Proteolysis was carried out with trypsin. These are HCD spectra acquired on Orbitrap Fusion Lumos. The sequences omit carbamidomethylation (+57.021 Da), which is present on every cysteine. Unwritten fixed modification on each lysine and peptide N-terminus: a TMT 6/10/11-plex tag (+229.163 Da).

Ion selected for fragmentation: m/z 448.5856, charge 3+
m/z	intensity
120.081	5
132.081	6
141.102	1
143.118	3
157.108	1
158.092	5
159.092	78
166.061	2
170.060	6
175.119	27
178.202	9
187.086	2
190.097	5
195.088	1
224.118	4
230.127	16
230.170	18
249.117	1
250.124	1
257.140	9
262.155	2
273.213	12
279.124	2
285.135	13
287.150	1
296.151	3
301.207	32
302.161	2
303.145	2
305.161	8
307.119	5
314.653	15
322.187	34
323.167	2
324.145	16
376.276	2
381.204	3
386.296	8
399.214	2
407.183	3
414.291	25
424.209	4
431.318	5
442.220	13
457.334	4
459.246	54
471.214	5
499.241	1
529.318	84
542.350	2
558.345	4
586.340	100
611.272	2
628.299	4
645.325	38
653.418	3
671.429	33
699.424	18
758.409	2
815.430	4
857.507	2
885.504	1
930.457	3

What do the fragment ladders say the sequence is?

The precursor m/z of 448.5856 at charge 3+ translates to a neutral mass of 1342.735 Da.

The y ions, taken from the C-terminus, build up from water plus a proton (19.018):
y1 175.119: +156.101 = R
y2 322.187: +147.068 = F
y3 459.246: +137.059 = H
y4 645.325: +186.079 = W
y5 758.409: +113.084 = L/I
y6 815.430: +57.021 = G
y7 930.457: +115.027 = D
How far from the last y ion to MH+? 413.29 = maybe A + L/I, after taking off the terminal +229.16; order not shown

Reading the b ions from the N-terminus, with a proton (1.007) as the start:
b1 301.207: +300.200 = A with the terminal +229.16
b2 414.291: +113.084 = L/I
b3 529.318: +115.027 = D
b4 586.340: +57.022 = G
b5 699.424: +113.084 = L/I
b6 885.504: +186.080 = W
From the last b ion to the whole peptide (MH+, less water): 440.23 = residues left unassigned

Match = ALDGLWHFR, mass (calc.) = 1342.735 Da. The ladders do not distinguish L from I.

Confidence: 99%
Peaks accounted for:
  586.34 b4
  529.32 b3
  159.09 immonium W
  459.25 y3
  645.33 y4
  322.19 y2
  671.43 a5
  301.21 b1
  175.12 y1
  414.29 b2
  230.17 whole tag
  699.42 b5
  324.15 internal WH
  230.13 y3++
  314.65 y4-NH3++
  285.14 internal HF
  442.22 y3-NH3
  273.21 a1
  257.14 internal HF-CO
  305.16 y2-NH3
  386.30 a2
  120.08 immonium F
  158.09 y1-NH3
  471.21 internal WHF
  628.30 y4-NH3
  815.43 y6
  558.35 a4
  930.46 y7
  296.15 internal WH-CO
  857.51 a6
  323.17 y4++
  758.41 y5
  157.11 y1-H2O
  885.50 b6